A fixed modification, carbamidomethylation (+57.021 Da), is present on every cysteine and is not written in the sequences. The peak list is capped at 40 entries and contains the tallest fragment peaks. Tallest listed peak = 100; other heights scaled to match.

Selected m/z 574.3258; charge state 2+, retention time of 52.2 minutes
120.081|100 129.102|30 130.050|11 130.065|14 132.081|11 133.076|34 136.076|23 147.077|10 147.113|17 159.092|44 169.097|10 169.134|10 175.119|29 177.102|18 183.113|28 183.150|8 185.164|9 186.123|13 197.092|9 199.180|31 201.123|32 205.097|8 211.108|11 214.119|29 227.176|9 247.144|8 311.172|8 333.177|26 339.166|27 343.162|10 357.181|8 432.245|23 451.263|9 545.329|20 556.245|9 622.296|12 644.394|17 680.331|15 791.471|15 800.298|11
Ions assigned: y1 (147.113), y3 (333.177), y4 (432.245), y5 (545.329), y6 (644.394), y7 (791.471), y1-H2O (129.102), y8-H2O++ (451.263), b2-H2O (211.108), b3-H2O (339.166), a2 (201.123), immonium F (120.081)
Call: EVQFVIVGEK
Match probability: 90%
Runners-up: none
Mods: none | Calculated monoisotopic mass: 1146.6285 Da | Explained intensity: 43% | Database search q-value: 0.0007

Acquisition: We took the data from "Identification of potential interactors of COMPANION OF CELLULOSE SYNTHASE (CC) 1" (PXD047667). Sample origin: Arabidopsis thaliana. The sample: material: seedlings; time: 10 days growth; medium: liquid half-strength Murashige and Skoog with 1% sucrose; extract: microsomal fraction, anti-GFP immunoprecipitation. For digestion, trypsin was used. Fragment spectra were generated by HCD and measured on Q Exactive HF.